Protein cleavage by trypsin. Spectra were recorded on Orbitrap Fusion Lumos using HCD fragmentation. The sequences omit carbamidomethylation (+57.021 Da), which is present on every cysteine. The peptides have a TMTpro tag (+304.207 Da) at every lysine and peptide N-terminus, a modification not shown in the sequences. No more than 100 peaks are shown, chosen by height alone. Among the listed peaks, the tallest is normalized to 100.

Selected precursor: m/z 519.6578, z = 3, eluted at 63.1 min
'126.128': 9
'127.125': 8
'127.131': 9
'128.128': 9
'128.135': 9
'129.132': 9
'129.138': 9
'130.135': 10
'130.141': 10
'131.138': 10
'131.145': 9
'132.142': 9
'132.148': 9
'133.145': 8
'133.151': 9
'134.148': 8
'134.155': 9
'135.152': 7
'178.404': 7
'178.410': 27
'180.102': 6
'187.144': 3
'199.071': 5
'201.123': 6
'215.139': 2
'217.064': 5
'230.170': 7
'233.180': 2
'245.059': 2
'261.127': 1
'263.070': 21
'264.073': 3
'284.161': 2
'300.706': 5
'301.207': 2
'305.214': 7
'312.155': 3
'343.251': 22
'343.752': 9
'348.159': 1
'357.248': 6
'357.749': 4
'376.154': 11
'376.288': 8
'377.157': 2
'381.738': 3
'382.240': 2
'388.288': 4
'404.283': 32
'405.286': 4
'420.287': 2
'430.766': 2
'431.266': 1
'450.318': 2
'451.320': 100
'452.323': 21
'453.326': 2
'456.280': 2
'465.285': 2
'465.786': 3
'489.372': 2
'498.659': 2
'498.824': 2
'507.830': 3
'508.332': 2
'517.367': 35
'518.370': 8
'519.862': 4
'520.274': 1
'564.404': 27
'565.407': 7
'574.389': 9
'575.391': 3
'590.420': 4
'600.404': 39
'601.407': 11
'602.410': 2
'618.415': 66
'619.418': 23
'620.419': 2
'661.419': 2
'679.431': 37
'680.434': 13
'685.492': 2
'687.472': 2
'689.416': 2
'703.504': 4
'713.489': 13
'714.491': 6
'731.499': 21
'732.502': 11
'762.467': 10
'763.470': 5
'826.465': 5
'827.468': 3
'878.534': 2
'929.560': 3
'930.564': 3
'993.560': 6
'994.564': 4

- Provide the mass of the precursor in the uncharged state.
  A neutral mass of 1555.952 Da follows from (m/z − 1.00728) × 3.

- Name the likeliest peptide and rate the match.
  VLTIM(ox)DIK
Confidence in the match: firm

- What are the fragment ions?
  126.128 (tag reporter), 127.125 (tag reporter), 127.131 (tag reporter), 128.128 (tag reporter), 128.135 (tag reporter), 129.132 (tag reporter), 129.138 (tag reporter), 130.135 (tag reporter), 130.141 (tag reporter), 131.138 (tag reporter), 131.145 (tag reporter), 132.142 (tag reporter), 132.148 (tag reporter), 133.145 (tag reporter), 133.151 (tag reporter), 134.148 (tag reporter), 134.155 (tag reporter), 135.152 (tag reporter), 187.144 (internal LT-CO), 215.139 (internal LT), 261.127 (internal IM(ox)), 263.070 (internal M(ox)D), 264.073 (internal M(ox)D+i), 305.214 (intact tag), 376.154 (internal IM(ox)D), 376.288 (a1), 377.157 (internal IM(ox)D+i), 404.283 (b1), 405.286 (b1+i), 451.320 (y1), 452.323 (y1+i), 453.326 (y1+2i), 489.372 (a2), 517.367 (b2), 518.370 (b2+i), 564.404 (y2), 565.407 (y2+i), 590.420 (a3), 600.404 (b3-H2O), 601.407 (b3-H2O+i), 602.410 (b3-H2O+2i), 618.415 (b3), 619.418 (b3+i), 620.419 (b3+2i), 661.419 (y3-H2O), 679.431 (y3), 680.434 (y3+i), 703.504 (a4), 713.489 (b4-H2O), 714.491 (b4-H2O+i), 731.499 (b4), 732.502 (b4+i), 762.467 (y4-CH4SO), 763.470 (y4-CH4SO+i), 826.465 (y4), 827.468 (y4+i), 878.534 (b5), 929.560 (b6-CH4SO), 930.564 (b6-CH4SO+i), 993.560 (b6), 994.564 (b6+i)